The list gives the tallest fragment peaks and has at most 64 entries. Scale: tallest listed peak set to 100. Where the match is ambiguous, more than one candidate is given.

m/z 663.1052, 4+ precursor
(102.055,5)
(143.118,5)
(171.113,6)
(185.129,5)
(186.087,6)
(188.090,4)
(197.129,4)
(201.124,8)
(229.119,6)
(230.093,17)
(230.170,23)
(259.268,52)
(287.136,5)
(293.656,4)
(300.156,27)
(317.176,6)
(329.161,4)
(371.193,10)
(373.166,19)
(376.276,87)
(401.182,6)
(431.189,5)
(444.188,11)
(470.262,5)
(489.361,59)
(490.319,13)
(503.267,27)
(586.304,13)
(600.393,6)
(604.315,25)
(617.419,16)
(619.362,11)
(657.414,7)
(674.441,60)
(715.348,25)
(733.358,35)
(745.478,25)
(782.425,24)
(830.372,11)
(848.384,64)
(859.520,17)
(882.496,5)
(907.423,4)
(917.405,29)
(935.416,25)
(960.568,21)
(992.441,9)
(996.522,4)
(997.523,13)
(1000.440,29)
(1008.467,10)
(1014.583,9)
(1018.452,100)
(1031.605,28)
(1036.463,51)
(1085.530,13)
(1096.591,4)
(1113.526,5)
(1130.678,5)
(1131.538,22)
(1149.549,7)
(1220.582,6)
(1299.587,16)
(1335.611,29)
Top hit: [TMT6plex]-SGETEDSTIADIAVATNAGQIK[TMT6plex] (0.99)
Chemical formula: C106[13C]8H191N27[15N]2O42
Calculated monoisotopic mass: 2648.3910 Da
Precursor error: +0.2 ppm
Share of listed intensity explained: 77%
Bond coverage: 18 of 21
Protein: Enolase (eno, P37869)
Position in protein: 369-390
Protein's organism: Bacillus subtilis
Measured neutral mass: 2648.392 Da
Order not shown by the fragments: S1-E3, I12-A13
Peak labels: E immonium 102.055, internal-AV-CO 143.118, internal-AV 171.113, internal-IA 185.129, internal-NA 186.087, internal-DI-CO 201.124, internal-DI 229.119, cleaved tag 230.170, internal-ATN 287.136, internal-IAD 300.156, internal-ADIA 371.193, y1 376.276, y2 489.361, b3 503.267, b4-H2O 586.304, y3-NH3 600.393, b4 604.315, y3 617.419, y4-NH3 657.414, y4 674.441, b5-H2O 715.348, b5 733.358, y5 745.478, b6-H2O 830.372, b6 848.384, y6 859.520, a7 907.423, b7-H2O 917.405, b7 935.416, y7 960.568, a8 1008.467, y8-NH3 1014.583, b8-H2O 1018.452, y8 1031.605, b8 1036.463, y9 1130.678, b9-H2O 1131.538, b9 1149.549, b10 1220.582, b11 1335.611

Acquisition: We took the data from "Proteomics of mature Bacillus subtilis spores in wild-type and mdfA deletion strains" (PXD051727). Source species: Bacillus subtilis PY79. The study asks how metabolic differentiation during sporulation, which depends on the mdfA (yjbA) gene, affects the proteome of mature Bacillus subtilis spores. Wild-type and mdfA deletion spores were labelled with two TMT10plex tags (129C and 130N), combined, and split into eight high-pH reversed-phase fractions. Recorded for this sample: strain: PY79; material: mature spores; extract: high pH reversed-phase peptide fraction; fraction: 2. Enzyme: trypsin. What were the spectra measured on? Orbitrap Fusion.